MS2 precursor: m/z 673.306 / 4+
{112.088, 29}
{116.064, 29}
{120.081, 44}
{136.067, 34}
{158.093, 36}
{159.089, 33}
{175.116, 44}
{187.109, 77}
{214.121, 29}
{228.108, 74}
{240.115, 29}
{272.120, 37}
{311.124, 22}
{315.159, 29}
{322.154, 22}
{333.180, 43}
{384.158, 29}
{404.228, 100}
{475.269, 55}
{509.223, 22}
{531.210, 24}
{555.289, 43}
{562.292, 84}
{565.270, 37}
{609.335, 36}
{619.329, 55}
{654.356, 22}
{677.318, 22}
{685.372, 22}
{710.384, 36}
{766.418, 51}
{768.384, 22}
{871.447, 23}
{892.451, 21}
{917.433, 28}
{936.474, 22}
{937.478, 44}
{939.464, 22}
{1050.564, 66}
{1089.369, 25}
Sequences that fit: {"GGVTSGLSHLHADM[Oxidation]YELDNDSAAASR": 0.60}
Neutral mass: 2689.195 Da
Identified fragments:
{112.088, 29} imm(R-NH3)
{116.064, 29} ?
{120.081, 44} ?
{136.067, 34} ?
{158.093, 36} y1-NH3
{159.089, 33} ?
{175.116, 44} y1
{187.109, 77} ?
{214.121, 29} b3
{228.108, 74} ?
{240.115, 29} ?
{272.120, 37} ?
{311.124, 22} ?
{315.159, 29} ?
{322.154, 22} ?
{333.180, 43} ?
{384.158, 29} ?
{404.228, 100} y4
{475.269, 55} y5
{509.223, 22} ?
{531.210, 24} ?
{555.289, 43} ?
{562.292, 84} y6
{565.270, 37} ?
{609.335, 36} ?
{619.329, 55} ?
{654.356, 22} ?
{677.318, 22} y7
{685.372, 22} ?
{710.384, 36} ?
{766.418, 51} ?
{768.384, 22} ?
{871.447, 23} ?
{892.451, 21} ?
{917.433, 28} ?
{936.474, 22} ?
{937.478, 44} ?
{939.464, 22} ?
{1050.564, 66} ?
{1089.369, 25} ?

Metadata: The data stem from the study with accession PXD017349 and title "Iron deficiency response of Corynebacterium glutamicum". The sample is from Corynebacterium glutamicum ATCC 13032. The sample: strain: ATCC 13032; genotype: wild type; material: cells; medium: glucose minimal medium; time: late exponential phase; treatment: regular iron; dose: 36 µM iron. Digestion of the proteins employed trypsin. The instrument was TripleTOF 6600.